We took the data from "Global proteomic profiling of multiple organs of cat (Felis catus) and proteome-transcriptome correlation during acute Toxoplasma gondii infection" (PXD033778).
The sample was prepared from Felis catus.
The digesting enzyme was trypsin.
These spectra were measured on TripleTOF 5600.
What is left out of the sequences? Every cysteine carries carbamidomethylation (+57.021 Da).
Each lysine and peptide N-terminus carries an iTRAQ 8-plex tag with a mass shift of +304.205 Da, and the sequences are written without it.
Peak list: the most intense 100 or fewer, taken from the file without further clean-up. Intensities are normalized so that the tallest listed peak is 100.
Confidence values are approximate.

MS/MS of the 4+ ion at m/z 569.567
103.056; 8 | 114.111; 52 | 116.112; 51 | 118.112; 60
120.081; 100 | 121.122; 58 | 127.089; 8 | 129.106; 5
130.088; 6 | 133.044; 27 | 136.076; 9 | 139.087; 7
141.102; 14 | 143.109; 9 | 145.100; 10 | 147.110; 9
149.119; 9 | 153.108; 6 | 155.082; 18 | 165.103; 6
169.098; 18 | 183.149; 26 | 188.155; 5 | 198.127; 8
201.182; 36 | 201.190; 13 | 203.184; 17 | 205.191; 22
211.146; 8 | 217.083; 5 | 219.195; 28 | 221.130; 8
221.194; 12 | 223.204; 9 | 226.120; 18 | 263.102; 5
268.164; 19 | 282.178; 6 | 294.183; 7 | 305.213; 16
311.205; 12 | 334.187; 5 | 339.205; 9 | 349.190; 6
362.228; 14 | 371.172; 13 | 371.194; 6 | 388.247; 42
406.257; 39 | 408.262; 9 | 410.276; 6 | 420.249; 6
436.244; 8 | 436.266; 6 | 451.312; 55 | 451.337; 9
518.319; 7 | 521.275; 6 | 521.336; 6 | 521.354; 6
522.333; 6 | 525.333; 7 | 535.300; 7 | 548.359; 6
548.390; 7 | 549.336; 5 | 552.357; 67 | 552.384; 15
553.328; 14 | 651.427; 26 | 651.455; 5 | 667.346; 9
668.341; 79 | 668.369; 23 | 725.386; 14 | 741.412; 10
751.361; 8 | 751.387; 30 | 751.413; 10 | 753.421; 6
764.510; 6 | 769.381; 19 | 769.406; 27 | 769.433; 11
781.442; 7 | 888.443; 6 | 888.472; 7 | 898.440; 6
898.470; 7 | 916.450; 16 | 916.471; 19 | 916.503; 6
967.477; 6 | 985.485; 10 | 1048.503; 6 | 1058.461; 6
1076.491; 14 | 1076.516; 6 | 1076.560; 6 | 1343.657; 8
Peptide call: TFDTFCPLGPALVTK (near certain, 99%)
PTMs: only the fixed ones; Chemical formula: C91[13C]14H167N23[15N]2O28S; Monoisotopic mass: 2274.2543 Da; Bonds covered: 11 of 14; From protein: Fumarylacetoacetase-like C-terminal domain-containing protein (FAHD2A, A0ABI7Y0I2); Location: 214-228; Organism: Felis catus; Residues whose order the peaks leave open: P7-G9, P10-A11
Fragment ions:
- tag reporter, 114.111
- tag reporter, 116.112
- tag reporter, 118.112
- tag reporter, 121.122
- int. PLG, 268.164
- int. PAL, 282.178
- tag ion, 305.213
- int. CPL, 371.172
- b1, 406.257
- y1, 451.312
- a2, 525.333
- int. PLGPAL, 549.336
- y2, 552.357
- b2, 553.328
- y3, 651.427
- b3, 668.369
- b4-H2O, 751.387
- y4, 764.510
- b4, 769.406
- a5, 888.472
- b5-H2O, 898.470
- b5, 916.471
- a6, 1048.503
- b6, 1076.491
- b9, 1343.657